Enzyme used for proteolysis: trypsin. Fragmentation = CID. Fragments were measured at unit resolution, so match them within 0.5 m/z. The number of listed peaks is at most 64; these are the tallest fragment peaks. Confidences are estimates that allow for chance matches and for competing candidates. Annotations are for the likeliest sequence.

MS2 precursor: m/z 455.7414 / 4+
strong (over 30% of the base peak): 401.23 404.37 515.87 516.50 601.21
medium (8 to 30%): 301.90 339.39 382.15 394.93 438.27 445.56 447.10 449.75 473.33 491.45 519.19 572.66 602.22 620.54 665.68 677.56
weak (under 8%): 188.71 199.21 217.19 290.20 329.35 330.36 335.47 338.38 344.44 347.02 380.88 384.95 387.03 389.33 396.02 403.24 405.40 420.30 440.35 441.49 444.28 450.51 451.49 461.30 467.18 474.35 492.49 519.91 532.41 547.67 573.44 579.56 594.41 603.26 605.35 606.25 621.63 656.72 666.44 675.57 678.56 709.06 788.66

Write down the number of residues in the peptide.
13 residues in total.

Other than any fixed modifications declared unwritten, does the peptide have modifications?
Yes, the peptide is modified: a TMTpro tag on the N-terminus.

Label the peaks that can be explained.
532.41 y4
515.87 y8++
572.66 y9++
382.15 y9+++
601.21 y10++
401.23 y10+++
665.68 y11++
709.06 y12++
404.37 b1
491.45 b2
620.54 b3
677.56 b4
339.39 b4++
473.33 b2-H2O or y12+++
405.40 b1 isotope
621.63 b3 isotope
678.56 b4 isotope

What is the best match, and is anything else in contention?
(+304.21)-VSEGIDFVHHYGR (confidence 99%)

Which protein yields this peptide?
General transcription and DNA repair factor IIH helicase subunit XPD (ERCC2, P18074), residues 604 to 616.

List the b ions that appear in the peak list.
b1, b2, b3 and b4.

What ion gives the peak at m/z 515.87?
The annotation at m/z 515.87 is y8++, which stands for the last 8 residues (DFVHHYGR), charge 2+.